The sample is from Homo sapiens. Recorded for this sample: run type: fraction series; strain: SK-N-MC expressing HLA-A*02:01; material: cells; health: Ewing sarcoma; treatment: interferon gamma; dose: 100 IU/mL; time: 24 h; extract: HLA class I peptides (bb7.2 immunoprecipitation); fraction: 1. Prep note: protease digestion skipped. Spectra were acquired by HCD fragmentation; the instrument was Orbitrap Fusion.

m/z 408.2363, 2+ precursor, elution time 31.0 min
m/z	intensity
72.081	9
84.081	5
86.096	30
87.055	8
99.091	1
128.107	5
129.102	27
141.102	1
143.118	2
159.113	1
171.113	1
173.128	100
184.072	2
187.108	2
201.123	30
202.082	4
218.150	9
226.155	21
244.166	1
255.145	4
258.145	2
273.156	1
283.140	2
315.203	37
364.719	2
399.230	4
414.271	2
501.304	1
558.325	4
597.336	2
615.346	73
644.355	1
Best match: SLGGSVPKA [confident]
Theoretical neutral mass: 814.4549 Da
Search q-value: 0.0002
Protein match: Ras-responsive element-binding protein 1 (RREB1, Q92766)
Protein positions: 1103-1111
Organism: Homo sapiens
Residues whose order the peaks leave open: K8-A9
Peak annotations: y(2) 218.15; y(3) 315.20; y(4) 414.27; y(5) 501.30; y(6) 558.33; y(7) 615.35; y(8)(2+) 364.72; b(2) 201.12; b(3) 258.15; y(7)-H2O 597.34; a(2) 173.13; p-H2O(2+) 399.23; internal LG-CO 143.12; internal SV-CO 159.11; internal LG 171.11; internal GGS-H2O 184.07; internal SV 187.11; internal GGS 202.08; internal PK 226.16; immonium V 72.08; immonium K-NH3 84.08; immonium L/I 86.10